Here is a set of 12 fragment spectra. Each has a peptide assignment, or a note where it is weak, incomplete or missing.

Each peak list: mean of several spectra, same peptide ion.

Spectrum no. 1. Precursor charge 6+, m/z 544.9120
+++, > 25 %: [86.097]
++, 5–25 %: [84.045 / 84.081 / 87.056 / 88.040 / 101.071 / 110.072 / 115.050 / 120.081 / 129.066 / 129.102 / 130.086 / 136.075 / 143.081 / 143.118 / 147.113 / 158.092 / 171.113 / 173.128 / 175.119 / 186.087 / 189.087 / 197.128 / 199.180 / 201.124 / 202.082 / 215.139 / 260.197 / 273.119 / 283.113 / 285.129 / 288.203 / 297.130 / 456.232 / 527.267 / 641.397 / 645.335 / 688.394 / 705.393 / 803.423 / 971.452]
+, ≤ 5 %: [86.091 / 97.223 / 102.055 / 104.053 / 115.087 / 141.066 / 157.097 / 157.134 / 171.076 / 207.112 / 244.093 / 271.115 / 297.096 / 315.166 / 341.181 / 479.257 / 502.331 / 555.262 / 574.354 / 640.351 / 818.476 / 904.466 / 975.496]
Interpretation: EILNTDSMHYHGSNAGN[Deamidated]GGTVHSDEIASHGR
Probability: 0.40
Alternatives: EILN[Deamidated]TDSMHYHGSNAGNGGTVHSDEIASHGR - 0.10; EILNTDSMHYHGSN[Deamidated]AGNGGTVHSDEIASHGR - 0.10
Localization is not certain.
Labelled peaks for the first candidate:
86.097,immonium L/I
110.072,immonium H
273.119,internal SNA
175.119,y1
87.056,immonium N
215.139,a2
84.045,immonium E-H2O
136.075,immonium Y
88.040,immonium D
456.232,y4
158.092,y1-NH3
527.267,y5
971.452,y9
104.053,immonium M
102.055,a1
315.166,internal GGTV
640.351,y6
244.093,internal AGN[Deamidated]

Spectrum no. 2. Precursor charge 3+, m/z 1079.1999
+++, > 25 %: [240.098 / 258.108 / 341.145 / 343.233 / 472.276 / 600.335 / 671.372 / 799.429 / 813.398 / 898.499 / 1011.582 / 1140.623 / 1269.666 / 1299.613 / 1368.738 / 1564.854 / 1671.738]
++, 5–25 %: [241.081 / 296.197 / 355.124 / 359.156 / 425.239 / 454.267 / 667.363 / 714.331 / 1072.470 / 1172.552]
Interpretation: EQTPEKETEVQN[Deamidated]EQPVVEEIVQAQEPVK
Probability: 0.98
Elemental formula: C138H223N35O54 | Protein's organism: Escherichia coli | Residues the ladder does not order: E1-Q2, P4-E9, V10-Q11, N12-Q14, P15-V16, P26-K28
Labelled peaks:
1269.666,y11
898.499,y8
1564.854,y14
799.429,y7
343.233,y3
1368.738,y12
671.372,y6
240.098,b2-H2O
1140.623,y10
258.108,b2
1299.613,b11
600.335,y5
1011.582,y9
1671.738,b14
341.145,b3-H2O
472.276,y4
1072.470,b9
296.197,internal PVV
425.239,internal PVVE
241.081,b2-NH3
454.267,y4-H2O
714.331,internal PEKETE
359.156,b3
667.363,internal PVVEEI

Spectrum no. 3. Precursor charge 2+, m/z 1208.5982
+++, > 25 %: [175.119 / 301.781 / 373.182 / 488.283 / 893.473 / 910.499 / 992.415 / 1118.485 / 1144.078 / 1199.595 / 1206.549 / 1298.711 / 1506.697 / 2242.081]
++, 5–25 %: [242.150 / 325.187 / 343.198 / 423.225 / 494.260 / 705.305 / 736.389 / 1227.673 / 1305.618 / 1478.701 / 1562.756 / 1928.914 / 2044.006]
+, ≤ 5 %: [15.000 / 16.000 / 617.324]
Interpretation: ESRPNGSGGFEAGFIPPVEAIER
Probability: 0.90
Elemental formula: C106H162N30O35 | Residues the ladder does not order: S2-R3, P4-E11, G13-I15, P16-V18, A20-E22
Labelled peaks:
175.119,y1
910.499,y8
1199.595,prec-H2O²⁺
1506.697,b15
488.283,y4
1144.078,y22²⁺
893.473,y8-NH3
373.182,b3
1298.711,y12
1118.485,b11
2242.081,b22
1478.701,a15
2044.006,y20
1928.914,b19
494.260,internal PPVEA
423.225,internal PPVE
1227.673,y11
617.324,y5

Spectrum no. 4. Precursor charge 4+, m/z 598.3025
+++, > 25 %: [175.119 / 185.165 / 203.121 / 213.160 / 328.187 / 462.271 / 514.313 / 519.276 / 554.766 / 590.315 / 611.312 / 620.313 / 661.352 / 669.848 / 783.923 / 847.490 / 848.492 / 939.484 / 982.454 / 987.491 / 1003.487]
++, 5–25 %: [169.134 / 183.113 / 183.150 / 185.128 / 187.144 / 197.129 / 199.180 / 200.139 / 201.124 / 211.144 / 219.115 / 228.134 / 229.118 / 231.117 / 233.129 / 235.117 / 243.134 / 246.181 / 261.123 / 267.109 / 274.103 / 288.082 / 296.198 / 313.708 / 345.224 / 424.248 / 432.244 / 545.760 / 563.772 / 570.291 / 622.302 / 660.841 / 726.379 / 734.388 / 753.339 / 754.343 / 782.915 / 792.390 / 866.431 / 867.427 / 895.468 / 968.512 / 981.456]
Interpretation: EHTLFM[Oxidation]HLTLVPYMAASGEVK
Probability: 0.99
Elemental formula: C108H168N26O31S2 | Protein's organism: Escherichia coli | Residues the ladder does not order: E1-H2, T3-T9, P12-Y13, G18-E19, V20-K21
Labelled peaks:
661.352,y7
590.315,y6
611.312,b10-H2O²⁺
620.313,b10²⁺
669.848,b11²⁺
519.276,y5
554.766,b9-H2O²⁺
792.390,y8
563.772,b9²⁺
246.181,y2
267.109,b2
660.841,b11-H2O²⁺
432.244,y4
274.103,internal SGE

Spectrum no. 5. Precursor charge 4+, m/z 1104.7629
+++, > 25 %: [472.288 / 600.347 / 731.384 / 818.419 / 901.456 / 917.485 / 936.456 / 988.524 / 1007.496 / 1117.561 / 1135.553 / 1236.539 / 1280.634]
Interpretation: EIYEM[Oxidation]YEAVSMQPSLRSEYEYPVFSHVQAGMFSPELR
Probability: 0.30
Alternatives: EIYEMYEAVSM[Oxidation]QPSLRSEYEYPVFSHVQAGMFSPELR - 0.30
Localization is not certain.
Labelled peaks for the first candidate:
1117.561,y10-H2O
1135.553,y10
901.456,y16²⁺
731.384,y6-NH3
936.456,y8
1007.496,y9

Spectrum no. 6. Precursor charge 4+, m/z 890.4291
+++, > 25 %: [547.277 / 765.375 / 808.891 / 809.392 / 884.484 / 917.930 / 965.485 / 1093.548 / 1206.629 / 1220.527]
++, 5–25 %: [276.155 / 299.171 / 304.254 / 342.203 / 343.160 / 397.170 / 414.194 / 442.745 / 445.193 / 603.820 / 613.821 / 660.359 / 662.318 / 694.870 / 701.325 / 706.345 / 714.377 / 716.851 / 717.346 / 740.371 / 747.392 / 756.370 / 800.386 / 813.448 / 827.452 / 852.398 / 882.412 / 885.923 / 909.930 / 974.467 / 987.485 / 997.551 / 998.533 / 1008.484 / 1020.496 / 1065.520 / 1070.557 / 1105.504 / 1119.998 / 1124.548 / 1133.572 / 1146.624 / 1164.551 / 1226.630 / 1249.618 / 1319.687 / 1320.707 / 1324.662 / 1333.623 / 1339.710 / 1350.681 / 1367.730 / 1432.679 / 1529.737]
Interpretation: DMIQNHLLQ[Deamidated]ILC[Carbamidomethyl]MIAM[Oxidation]SPPSDLSADSIRDEK
Probability: 0.55
Alternatives: DMIQN[Deamidated]HLLQILC[Carbamidomethyl]MIAM[Oxidation]SPPSDLSADSIRDEK - 0.40
Localization is not certain.
Protein's organism: Escherichia coli
Labelled peaks for the first candidate:
765.375,y14²⁺
809.392,y15²⁺ iso1
917.930,y17²⁺
965.485,b8
547.277,y4
808.891,y15²⁺
1529.737,y14
1432.679,y13
882.412,y16²⁺
1133.572,y10
756.370,y14-H2O²⁺
1020.496,y9
1320.707,b11
747.392,y6
276.155,y2
717.346,y13²⁺ iso1
716.851,y13²⁺
852.398,b7
660.359,y5
885.923,prec-H2O⁴⁺
974.467,y18²⁺
800.386,y15-NH3²⁺
397.170,internal PPSD
1119.998,y20²⁺

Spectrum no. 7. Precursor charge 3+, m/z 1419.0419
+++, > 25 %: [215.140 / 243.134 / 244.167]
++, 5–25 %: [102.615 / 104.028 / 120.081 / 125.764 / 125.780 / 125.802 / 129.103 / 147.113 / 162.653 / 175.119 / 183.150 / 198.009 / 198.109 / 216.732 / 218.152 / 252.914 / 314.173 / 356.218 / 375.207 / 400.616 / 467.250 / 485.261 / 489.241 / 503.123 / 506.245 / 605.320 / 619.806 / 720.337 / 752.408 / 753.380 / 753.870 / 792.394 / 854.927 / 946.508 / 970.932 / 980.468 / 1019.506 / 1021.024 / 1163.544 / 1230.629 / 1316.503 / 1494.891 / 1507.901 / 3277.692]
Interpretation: ELLEMEGFN[Deamidated]VIVAHDGEQALDLLDDSIDLLLLDVMMPK
Probability: 0.90
Elemental formula: C188H304N42O63S3 | Protein's organism: Escherichia coli | Residues the ladder does not order: E1-L2, M5-V10, I11-H14, D15-L30
Labelled peaks:
244.167,y2
243.134,b2
215.140,a2
375.207,y3
147.113,y1
946.508,y8
720.337,y6
506.245,y4
485.261,b4
605.320,y5
1021.024,y18-H2O²⁺
129.103,y1-H2O
1163.544,b10
792.394,b14²⁺
356.218,b3
120.081,immonium F
467.250,b4-H2O

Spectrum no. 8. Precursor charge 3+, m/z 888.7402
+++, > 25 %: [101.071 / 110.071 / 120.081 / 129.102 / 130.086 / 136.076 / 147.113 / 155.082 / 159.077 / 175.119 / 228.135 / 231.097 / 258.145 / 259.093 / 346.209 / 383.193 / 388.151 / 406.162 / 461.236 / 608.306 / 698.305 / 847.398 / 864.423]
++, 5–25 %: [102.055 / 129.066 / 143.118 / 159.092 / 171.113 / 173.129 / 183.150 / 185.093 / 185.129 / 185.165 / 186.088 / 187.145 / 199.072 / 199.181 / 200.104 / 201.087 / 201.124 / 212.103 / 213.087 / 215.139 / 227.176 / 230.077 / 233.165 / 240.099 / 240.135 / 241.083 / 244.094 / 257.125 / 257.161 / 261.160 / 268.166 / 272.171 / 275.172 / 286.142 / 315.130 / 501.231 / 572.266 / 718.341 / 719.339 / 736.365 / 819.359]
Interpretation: EEFLADNPGIDAEN[Deamidated]ANVQQFN[Deamidated]AQK
Probability: 0.50
Alternatives: EEFLADNPGIDAENAN[Deamidated]VQQFN[Deamidated]AQK - 0.30; EEFLADN[Deamidated]PGIDAENANVQQFN[Deamidated]AQK - 0.10
Localization is not certain.
Labelled peaks for the first candidate:
120.081,immonium F
259.093,b2
461.236,y4
147.113,y1
129.102,y1-H2O
383.193,internal PGID
608.306,y5
406.162,b3
346.209,y3
101.071,immonium Q
228.135,internal VQ
231.097,a2
258.145,y2-NH3
388.151,b3-H2O
847.398,y7-NH3
864.423,y7
130.086,y1-NH3
155.082,internal PG
102.055,a1
233.165,internal FL-CO
275.172,y2
257.161,y2-H2O
719.339,y6-NH3
261.160,internal FL
143.118,internal GI-CO
241.083,b2-H2O
171.113,internal GI
501.231,b4-H2O
186.088,internal AN
212.103,internal NP
201.087,internal AE
736.365,y6
268.166,internal PGI
200.104,internal AQ
315.130,internal N[Deamidated]AQ
819.359,b7
185.129,internal LA
230.077,internal DN
257.125,internal QQ
286.142,internal GID

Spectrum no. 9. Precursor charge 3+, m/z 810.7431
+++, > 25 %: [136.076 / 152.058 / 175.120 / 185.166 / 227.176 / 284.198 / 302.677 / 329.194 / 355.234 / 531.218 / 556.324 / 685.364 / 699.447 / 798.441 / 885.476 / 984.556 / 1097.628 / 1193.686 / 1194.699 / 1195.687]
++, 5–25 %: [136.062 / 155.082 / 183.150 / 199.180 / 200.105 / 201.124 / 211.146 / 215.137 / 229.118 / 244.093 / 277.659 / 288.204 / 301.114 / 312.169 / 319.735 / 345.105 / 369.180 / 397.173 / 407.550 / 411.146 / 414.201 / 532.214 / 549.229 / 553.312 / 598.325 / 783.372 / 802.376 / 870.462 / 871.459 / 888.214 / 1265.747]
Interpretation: EAYNAIVDNN[Deamidated]VELVSIENLPGR
Probability: 0.50
Alternatives: EAYNAIVDN[Deamidated]NVELVSIENLPGR - 0.40
Localization is not certain.
Protein's organism: Escherichia coli
Labelled peaks for the first candidate:
885.476,y8
329.194,y3
685.364,y6
284.198,internal AIV
1097.628,y10
984.556,y9
798.441,y7
531.218,b5-H2O
556.324,y5
136.076,immonium Y
175.120,y1
312.169,y3-NH3
549.229,b5
345.105,internal DNN[Deamidated]
532.214,b5-NH3

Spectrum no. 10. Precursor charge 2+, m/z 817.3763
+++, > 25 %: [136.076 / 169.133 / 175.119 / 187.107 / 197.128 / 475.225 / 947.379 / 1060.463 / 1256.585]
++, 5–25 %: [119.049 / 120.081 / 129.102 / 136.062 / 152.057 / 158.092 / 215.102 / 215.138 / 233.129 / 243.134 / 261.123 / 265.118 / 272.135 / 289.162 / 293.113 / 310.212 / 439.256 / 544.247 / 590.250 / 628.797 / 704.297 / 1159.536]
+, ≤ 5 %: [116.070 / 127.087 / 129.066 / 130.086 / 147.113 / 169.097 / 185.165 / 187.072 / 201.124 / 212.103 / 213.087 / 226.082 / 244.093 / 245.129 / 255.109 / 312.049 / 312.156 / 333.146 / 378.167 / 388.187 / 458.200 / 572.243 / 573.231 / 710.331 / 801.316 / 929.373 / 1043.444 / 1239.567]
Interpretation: DVYPVIENNN[Deamidated]GENR
Probability: 0.99
Elemental formula: C68H104N20O27 | Residues the ladder does not order: D1-V2, E7-N8, G11-E12
Labelled peaks:
136.076,immonium Y
475.225,b4
169.133,internal PV-CO
197.128,internal PV
187.107,a2
1256.585,y11
1060.463,y9
175.119,y1
947.379,y8
215.102,b2
289.162,y2
628.797,y11²⁺
590.250,y5
1159.536,b10
310.212,internal PVI
261.123,internal YP
704.297,y6
272.135,y2-NH3
243.134,internal IE
215.138,internal IE-CO
158.092,y1-NH3
233.129,internal YP-CO
439.256,internal PVIE
572.243,y5-H2O
226.082,internal EN-H2O
458.200,y4-NH3
710.331,y12²⁺
929.373,y8-H2O
1239.567,y11-NH3
801.316,y7-NH3
378.167,b3
244.093,internal EN
1043.444,y9-NH3
573.231,y5-NH3
187.072,internal GE

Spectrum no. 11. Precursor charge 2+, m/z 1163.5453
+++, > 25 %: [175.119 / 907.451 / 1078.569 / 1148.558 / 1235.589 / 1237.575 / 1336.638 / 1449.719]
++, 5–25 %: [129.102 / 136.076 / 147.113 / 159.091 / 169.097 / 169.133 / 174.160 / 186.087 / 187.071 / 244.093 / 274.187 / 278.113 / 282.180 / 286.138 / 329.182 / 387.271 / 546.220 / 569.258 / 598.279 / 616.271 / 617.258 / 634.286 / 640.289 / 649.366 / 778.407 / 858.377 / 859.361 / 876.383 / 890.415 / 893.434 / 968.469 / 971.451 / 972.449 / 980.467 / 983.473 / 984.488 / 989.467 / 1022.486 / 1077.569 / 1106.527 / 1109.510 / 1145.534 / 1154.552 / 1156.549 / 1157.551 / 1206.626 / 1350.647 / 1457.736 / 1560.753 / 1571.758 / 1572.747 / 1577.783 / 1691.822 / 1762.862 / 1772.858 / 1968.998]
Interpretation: EGVYN[Deamidated]ANQLTSPASDEFDLVR
Probability: 0.85
Alternatives: EGVYNAN[Deamidated]QLTSPASDEFDLVR - 0.15
Localization is not certain.
Elemental formula: C100H152N26O38 | Protein's organism: Escherichia coli | Residues the ladder does not order: E1-G2, Y4-N5, P12-A13, F17-D18
Labelled peaks for the first candidate:
1148.558,y10
1336.638,y12
1235.589,y11
1449.719,y13
175.119,y1
136.076,immonium Y
1691.822,y15
778.407,y6
980.467,y8
387.271,y3
286.138,b3
859.361,b8-H2O
617.258,b6-H2O
1577.783,y14
546.220,b5-H2O
169.097,internal PA
187.071,b2
972.449,b9-H2O
1762.862,y16
893.434,y7
649.366,y5
1560.753,y14-NH3
274.187,y2
186.087,internal AN

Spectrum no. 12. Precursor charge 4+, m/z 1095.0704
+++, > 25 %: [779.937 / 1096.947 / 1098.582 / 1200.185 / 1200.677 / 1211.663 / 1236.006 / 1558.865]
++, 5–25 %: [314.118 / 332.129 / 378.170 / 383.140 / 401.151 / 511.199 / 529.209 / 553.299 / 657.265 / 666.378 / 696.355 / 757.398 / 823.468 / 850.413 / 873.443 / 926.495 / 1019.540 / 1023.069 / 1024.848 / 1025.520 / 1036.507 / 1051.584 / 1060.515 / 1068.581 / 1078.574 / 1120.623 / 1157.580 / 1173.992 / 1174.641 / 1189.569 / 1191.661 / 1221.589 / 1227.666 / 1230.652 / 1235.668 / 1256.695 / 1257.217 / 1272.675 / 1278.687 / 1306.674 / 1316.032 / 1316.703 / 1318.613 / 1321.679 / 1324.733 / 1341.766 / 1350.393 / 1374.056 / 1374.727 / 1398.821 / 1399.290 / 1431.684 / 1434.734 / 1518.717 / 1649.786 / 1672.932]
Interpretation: E[Glu->pyro-Glu]MASQQGETM[Oxidation]SGPLHIGLIPTVGPYLLPHIIPMLHQTFPK
Probability: 0.90
Elemental formula: C200H314N50O54S3 | Protein's organism: Escherichia coli | Residues the ladder does not order: E1-A3, G7-I16, G17-L18, P20-V22, P24-L27, P28-H29, P32-L34, H35-K40
Labelled peaks:
1200.677,y21²⁺ iso1
1558.865,y13
1200.185,y21²⁺
1098.582,y9
779.937,y13²⁺
1211.663,y10
314.118,b3
1341.766,y24²⁺
1051.584,y18²⁺
401.151,b4
1191.661,y21-NH3²⁺
1257.217,y22²⁺ iso1
1324.733,y11
529.209,b5
1256.695,y22²⁺
1023.069,y17²⁺
757.398,y6
657.265,b6
511.199,b5-H2O
383.140,b4-H2O

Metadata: The sample was sourced from Escherichia coli. MS2 fragmentation method: HCD.